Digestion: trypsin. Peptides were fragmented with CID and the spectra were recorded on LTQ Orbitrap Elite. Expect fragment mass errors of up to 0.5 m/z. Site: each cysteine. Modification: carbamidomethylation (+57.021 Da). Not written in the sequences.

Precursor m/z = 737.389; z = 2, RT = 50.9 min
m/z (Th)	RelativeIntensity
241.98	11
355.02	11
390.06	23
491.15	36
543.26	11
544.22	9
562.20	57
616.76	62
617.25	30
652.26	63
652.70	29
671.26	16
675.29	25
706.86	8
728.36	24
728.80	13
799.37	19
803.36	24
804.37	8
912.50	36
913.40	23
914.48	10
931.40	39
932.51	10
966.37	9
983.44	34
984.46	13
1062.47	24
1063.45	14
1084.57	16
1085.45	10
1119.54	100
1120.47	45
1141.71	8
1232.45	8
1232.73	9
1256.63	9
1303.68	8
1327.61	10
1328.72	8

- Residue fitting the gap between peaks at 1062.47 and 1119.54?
  They sit 57.07 apart, and that matches glycine (G) (residue mass 57.02).

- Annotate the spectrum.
  390.06 = y4 | 491.15 = y5 +T | 562.20 = y6 +A | 675.29 = y7 +I | 803.36 = y8 +Q | 931.40 = y9 +Q | 1062.47 = y10 +M | 1119.54 = y11 +G | 1232.73 = y12 +L | 616.76 = y12(2+) | 1303.68 = y13 +A | 652.26 = y13(2+) | 241.98 = b3 +AVA | 355.02 = b4 +L | 543.26 = b6 +GM | 671.26 = b7 +Q | 799.37 = b8 +Q | 912.50 = b9 +I | 983.44 = b10 +A | 1084.57 = b11 +T | 1256.63 = b13 +GD | 1327.61 = b14 +A | 966.37 = b10-17 | 728.36 = precursor-18(2+) | 804.37 = y8 iso1 | 932.51 = y9 iso1 | 984.46 = b10 iso1 | 1063.45 = y10 iso1 | 1085.45 = b11 iso1 | 1120.47 = y11 iso1 | 1328.72 = b14 iso1

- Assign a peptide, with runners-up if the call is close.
  AVALGMQQIATGDAK, 0.99

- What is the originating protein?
  Beta-ketothiolase (A4U53_29915, A0A179BF71, Rhizobium leguminosarum), residues 96 to 110; number of other genes with the same peptide: 14.

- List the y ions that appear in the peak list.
  y4, y5, y6, y7, y8, y9, y10, y11, y12 and y13.

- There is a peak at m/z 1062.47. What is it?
  The peak at m/z 1062.47 is assigned to y10, which represents the last 10 residues (MQQIATGDAK), charge 1+.